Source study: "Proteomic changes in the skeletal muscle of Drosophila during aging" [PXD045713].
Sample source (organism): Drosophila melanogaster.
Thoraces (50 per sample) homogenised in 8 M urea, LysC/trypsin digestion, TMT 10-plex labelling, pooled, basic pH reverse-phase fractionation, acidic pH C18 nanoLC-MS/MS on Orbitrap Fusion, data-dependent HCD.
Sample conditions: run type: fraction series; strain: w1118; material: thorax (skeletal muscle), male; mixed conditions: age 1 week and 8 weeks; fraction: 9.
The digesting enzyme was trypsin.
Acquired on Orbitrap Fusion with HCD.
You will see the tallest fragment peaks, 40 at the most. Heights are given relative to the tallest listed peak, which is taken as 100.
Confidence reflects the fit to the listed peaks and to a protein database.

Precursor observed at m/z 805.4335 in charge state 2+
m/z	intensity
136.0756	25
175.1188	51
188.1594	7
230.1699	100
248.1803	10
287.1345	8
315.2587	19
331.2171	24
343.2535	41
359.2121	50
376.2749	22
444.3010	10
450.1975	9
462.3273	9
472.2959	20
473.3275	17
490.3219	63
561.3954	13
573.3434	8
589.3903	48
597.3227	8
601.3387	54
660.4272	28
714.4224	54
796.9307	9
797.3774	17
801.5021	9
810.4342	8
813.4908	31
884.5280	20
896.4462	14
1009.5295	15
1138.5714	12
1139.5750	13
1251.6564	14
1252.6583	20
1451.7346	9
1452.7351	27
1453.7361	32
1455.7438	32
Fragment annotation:
imm(Y): 136.0756
y1: 175.1188
intact tag: 230.1699
y2-NH3: 287.1345
a1: 331.2171
b1: 359.2121
a2: 444.3010
y3-NH3: 450.1975
b2: 472.2959
a3: 573.3434
b3: 601.3387
b4: 714.4224
y7: 797.3774
b5: 813.4908
b6: 884.5280
y8: 896.4462
y9: 1009.5295
y10: 1138.5714
y10 13C: 1139.5750
y11: 1251.6564
y11 13C: 1252.6583
Best hit: [TMT6plex]-ELELVATSAYER
Confidence: 99%
Also possible: none in contention
Modifications: a TMT 6/10/11-plex tag on the N-terminus | Monoisotopic mass: 1608.8562 Da | Precursor mass error: -2.3 ppm | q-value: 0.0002 | Neutral mass: 1608.852 Da